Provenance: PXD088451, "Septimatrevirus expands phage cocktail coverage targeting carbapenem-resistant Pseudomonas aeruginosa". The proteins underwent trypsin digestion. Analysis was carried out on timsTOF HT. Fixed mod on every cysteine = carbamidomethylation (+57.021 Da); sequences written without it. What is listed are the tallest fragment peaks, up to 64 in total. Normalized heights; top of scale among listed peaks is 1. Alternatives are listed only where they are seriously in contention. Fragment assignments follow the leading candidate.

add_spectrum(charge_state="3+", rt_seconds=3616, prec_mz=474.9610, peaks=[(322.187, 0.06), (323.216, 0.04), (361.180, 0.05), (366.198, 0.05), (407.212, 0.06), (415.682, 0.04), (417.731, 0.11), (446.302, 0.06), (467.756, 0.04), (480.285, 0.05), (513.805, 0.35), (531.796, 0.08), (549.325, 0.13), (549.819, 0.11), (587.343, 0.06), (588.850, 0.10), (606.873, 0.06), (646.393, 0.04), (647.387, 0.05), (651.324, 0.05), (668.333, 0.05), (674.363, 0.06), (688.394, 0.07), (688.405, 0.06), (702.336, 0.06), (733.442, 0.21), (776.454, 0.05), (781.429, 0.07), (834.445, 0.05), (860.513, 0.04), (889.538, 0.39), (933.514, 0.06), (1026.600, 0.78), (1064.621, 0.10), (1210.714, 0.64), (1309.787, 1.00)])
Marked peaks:
- y4, 446.302
- y7, 733.442
- y9, 889.538
- y10, 1026.600
- y10 2+, 513.805
- y11 2+, 549.325
- y12, 1210.714
- y13, 1309.787
- b11, 1064.621
- y13-H2O 2+, 646.393
- b9-H2O, 860.513
- b10-H2O 2+, 480.285
- internal LAH, 322.187
Likeliest peptide: IVLAHGVSTVSLVK
P(correct): 0.99
Next best: none in contention
Explained intensity: 73%
Observed mass: 1421.861 Da
Order not shown by the fragments: G6-V7, S8-V10, L12-K14